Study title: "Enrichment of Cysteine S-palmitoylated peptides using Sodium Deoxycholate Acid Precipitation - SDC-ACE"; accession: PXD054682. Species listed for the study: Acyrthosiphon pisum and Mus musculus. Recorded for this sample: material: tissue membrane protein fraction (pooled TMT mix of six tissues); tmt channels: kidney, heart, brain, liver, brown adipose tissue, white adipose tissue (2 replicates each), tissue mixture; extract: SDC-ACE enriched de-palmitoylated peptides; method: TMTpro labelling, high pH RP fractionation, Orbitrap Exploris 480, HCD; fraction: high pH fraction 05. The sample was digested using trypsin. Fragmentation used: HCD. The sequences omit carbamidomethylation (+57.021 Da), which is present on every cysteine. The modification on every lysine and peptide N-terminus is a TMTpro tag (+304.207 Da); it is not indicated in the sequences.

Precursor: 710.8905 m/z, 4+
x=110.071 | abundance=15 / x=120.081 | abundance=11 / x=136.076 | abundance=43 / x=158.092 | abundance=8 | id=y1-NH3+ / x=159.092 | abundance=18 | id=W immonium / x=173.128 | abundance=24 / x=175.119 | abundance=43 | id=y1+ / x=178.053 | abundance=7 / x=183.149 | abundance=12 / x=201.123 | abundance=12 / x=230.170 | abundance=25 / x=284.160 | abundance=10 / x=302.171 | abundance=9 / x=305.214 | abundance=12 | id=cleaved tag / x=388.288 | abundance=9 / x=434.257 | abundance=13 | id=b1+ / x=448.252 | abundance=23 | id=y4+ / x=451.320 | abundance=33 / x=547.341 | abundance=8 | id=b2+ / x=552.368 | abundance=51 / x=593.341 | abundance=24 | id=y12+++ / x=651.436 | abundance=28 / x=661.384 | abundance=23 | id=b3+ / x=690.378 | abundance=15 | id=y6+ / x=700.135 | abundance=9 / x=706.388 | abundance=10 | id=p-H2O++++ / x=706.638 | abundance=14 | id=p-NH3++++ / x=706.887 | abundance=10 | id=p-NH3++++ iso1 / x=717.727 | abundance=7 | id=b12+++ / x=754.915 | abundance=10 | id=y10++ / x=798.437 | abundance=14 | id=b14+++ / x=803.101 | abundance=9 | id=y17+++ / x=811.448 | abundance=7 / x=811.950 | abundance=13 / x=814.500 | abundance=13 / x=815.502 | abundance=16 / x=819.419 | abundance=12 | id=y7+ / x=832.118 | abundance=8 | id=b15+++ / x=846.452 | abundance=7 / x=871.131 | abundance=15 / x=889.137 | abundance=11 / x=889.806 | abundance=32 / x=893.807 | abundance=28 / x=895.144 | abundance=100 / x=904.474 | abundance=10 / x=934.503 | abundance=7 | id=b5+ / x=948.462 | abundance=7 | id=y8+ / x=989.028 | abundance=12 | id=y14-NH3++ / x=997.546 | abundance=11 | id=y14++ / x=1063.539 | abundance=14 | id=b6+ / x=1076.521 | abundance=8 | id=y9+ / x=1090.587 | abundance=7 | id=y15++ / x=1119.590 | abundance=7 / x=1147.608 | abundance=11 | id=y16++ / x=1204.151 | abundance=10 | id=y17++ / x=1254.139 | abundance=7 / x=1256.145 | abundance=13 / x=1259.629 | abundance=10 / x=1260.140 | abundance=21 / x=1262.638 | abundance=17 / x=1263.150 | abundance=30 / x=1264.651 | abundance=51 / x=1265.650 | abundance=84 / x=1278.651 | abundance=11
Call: ELNWSELRKQEELETATR 99%
Precursor mass error: +0.1 ppm
Share of listed intensity explained: 32%
Bond coverage: 14 of 17
Neutral mass: 2839.533 Da
Order not fixed by the main ion series: L7-R8, L13-E14, A16-T17